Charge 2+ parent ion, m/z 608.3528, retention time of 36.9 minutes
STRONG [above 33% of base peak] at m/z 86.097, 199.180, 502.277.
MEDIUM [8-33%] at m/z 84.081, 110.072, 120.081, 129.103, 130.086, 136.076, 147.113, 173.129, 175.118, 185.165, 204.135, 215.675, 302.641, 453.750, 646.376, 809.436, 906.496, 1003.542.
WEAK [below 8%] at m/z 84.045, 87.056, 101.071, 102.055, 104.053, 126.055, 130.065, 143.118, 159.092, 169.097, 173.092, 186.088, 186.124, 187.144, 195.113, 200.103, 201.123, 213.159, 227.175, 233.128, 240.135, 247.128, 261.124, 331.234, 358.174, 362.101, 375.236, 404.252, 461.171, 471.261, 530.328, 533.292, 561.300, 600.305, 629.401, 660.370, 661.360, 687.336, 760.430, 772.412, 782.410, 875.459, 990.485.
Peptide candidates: {"LVPPYLESLGK": "very high"}
Modified residues: none
Elemental formula: C58H94N12O16
Calculated monoisotopic mass: 1214.6911 Da
Backbone bonds with an ion: 8 of 10
Protein match: Citrate synthase (EmuJ_001028500, A0A068YK77)
Order taken from the database: L1-V2, S8-L9
Matched peaks:
84.045	immonium E-H2O
84.081	immonium K-NH3
86.097	immonium L/I
102.055	immonium E
129.103	y1-H2O
130.086	y1-NH3
136.076	immonium Y
147.113	y1
173.129	SL-CO internal
185.165	a2
186.124	y2-H2O
195.113	PP internal
201.123	SL internal
204.135	y2
213.159	b2
233.128	PY-CO internal
261.124	PY internal
358.174	PPY internal
404.252	y4
453.750	y8++
471.261	PPYL internal
502.277	y9++
533.292	y5
600.305	PPYLE internal
646.376	y6
809.436	y7
906.496	y8
1003.542	y9
Probable co-eluting peptide: LIDDMVAQALK, charge 2, m/z 608.83; its peaks: b2 227.175, y3 331.234, y5 530.328, y6 629.401, b6 687.336, y8 875.459, y9 990.485

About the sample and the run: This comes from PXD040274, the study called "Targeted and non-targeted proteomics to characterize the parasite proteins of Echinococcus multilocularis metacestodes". This sample is of Echinococcus multilocularis origin. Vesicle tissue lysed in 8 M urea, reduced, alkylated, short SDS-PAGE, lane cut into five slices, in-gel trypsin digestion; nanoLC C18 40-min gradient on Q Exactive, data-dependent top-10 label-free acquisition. Digestion was done with trypsin. Tandem mass spectra were obtained by HCD.